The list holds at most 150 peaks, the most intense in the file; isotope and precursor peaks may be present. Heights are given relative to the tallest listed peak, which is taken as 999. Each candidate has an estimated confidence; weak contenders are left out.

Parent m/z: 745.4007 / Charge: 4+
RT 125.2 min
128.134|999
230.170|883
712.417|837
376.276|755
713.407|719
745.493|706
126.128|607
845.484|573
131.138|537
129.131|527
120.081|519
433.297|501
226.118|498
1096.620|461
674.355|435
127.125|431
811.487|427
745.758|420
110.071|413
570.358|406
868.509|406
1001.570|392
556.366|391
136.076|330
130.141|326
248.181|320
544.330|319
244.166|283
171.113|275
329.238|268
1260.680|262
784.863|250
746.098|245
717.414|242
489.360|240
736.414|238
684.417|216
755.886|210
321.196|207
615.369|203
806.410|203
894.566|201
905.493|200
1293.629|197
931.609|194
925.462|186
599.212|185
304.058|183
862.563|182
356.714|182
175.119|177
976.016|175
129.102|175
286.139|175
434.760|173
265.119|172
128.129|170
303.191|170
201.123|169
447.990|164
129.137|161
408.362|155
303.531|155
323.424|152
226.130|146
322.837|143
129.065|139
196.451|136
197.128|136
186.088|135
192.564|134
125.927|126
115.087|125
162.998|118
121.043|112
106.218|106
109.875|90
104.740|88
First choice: (+42.01)-SK(+229.16)GPAVGIDLGTTYSC(+57.02)VGVFQHGK(+229.16)
Reliability: very high, 99%
Formula: C127[13C]8H214N32[15N]2O39S; Theoretical neutral mass: 2977.5737 Da; Mass error: -0.0 ppm; Cleavages seen: 15 of 23; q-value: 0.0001; Measured neutral mass: 2977.574 Da; Order not fixed by the main ion series: S1-G3, I8-D9, L10-T12, C16-V17, G18-V19, F20-Q21
Assignments: 110.071 H immonium | 120.081 F immonium | 126.128 reporter ion | 127.125 reporter ion | 128.129 reporter ion | 128.134 reporter ion | 129.131 reporter ion | 129.137 reporter ion | 130.141 reporter ion | 131.138 reporter ion | 136.076 Y immonium | 171.113 internal-AV | 226.118 internal-GPA | 230.170 intact tag | 265.119 internal-TY | 286.139 internal-GID | 321.196 b4++ | 356.714 b5++ | 376.276 y1+ | 433.297 y2+ | 434.760 b7++ | 544.330 b3+ | 570.358 y3+ | 674.355 y10++ | 712.417 b5+ | 755.886 y11++ | 806.410 y12++ | 811.487 b6+ | 845.484 y5+ | 868.509 b7+ | 1001.570 y7+ | 1096.620 b9+ | 1260.680 y9+

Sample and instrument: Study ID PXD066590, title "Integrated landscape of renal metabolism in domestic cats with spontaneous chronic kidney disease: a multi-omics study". Sample origin: Felis catus. Sample conditions: material: kidney medulla. Digestion enzyme: trypsin. MS used: Orbitrap Fusion Lumos.